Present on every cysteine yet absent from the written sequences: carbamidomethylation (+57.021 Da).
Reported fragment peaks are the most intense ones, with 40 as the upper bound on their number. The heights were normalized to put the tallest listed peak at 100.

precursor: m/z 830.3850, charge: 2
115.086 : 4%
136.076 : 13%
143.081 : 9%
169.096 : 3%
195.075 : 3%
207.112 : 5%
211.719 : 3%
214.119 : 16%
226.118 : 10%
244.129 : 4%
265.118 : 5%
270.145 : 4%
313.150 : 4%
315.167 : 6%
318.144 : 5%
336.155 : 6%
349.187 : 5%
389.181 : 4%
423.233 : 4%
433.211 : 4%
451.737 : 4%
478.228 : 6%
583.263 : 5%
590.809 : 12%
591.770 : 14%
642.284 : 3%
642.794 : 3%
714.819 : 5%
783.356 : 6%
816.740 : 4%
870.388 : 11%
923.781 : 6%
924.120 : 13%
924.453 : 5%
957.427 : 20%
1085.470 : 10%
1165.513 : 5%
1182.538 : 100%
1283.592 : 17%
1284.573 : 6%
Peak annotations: 115.086 a2, 136.076 imm. Y, 143.081 b2, 214.119 b3, 226.118 PQ internal, 265.118 YT internal, 313.150 PQS internal, 318.144 AYT-H2O internal, 336.155 AYT internal, 423.233 y3, 433.211 AYTP internal, 478.228 b5, 583.263 y11-NH3 2+, 591.770 y11 2+, 714.819 y13-H2O 2+, 783.356 y7, 870.388 y8, 957.427 y9, 1085.470 y10, 1165.513 y11-NH3, 1182.538 y11, 1283.592 y12
Peptide call: AAAYTPQSSGSSETFR [0.99]
Modifications: none
Formula: C70H106N20O27
Monoisotopic mass: 1658.7536 Da
Error: +1.1 ppm
Intensity explained: 75%
Measured neutral mass: 1658.755 Da
Order not shown by the fragments: G10-E13, T14-R16

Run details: Proteins were proteolysed with trypsin. The instrument was Q Exactive, and the fragmentation method was HCD.